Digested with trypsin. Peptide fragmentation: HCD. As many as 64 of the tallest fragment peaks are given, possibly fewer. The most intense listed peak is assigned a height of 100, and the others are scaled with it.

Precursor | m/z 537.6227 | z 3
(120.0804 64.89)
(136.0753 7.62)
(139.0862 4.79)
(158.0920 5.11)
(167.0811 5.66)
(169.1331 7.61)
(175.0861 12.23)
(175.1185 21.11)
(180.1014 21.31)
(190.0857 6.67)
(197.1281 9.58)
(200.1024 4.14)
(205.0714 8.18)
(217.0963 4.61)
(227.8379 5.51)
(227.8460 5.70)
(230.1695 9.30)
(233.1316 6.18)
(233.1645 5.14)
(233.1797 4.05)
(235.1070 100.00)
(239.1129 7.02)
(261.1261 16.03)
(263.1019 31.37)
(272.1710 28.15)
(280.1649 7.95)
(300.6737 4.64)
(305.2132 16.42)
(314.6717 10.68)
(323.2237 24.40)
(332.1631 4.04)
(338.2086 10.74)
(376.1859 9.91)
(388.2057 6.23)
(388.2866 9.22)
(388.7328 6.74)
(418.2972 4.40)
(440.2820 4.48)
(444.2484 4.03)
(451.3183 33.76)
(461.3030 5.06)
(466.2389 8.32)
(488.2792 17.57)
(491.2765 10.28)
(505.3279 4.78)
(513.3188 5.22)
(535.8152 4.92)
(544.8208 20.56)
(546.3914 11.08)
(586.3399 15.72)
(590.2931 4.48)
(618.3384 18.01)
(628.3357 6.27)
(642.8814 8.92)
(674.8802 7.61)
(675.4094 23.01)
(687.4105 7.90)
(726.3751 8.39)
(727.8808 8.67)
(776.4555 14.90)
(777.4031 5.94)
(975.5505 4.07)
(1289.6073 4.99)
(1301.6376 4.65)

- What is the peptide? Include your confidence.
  {"DFLM[Oxidation]LAQTHSK[TMTpro]": "99%"}

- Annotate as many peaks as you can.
  120.0804	imm. F
200.1024	internal-AQ
233.1316	internal-LM[Oxidation]-28
235.1070	a2
239.1129	internal-TH
261.1261	internal-LM[Oxidation]
263.1019	b2
305.2132	intact tag
332.1631	internal-M[Oxidation]LA
338.2086	y3^2+
376.1859	b3
388.7328	y4^2+
444.2484	y5-17^2+
451.3183	y1
488.2792	y6^2+
535.8152	y7-18^2+
544.8208	y7^2+
586.3399	y8-64^2+
618.3384	y8^2+
642.8814	y9-64^2+
674.8802	y9^2+
675.4094	y3
776.4555	y4
975.5505	y6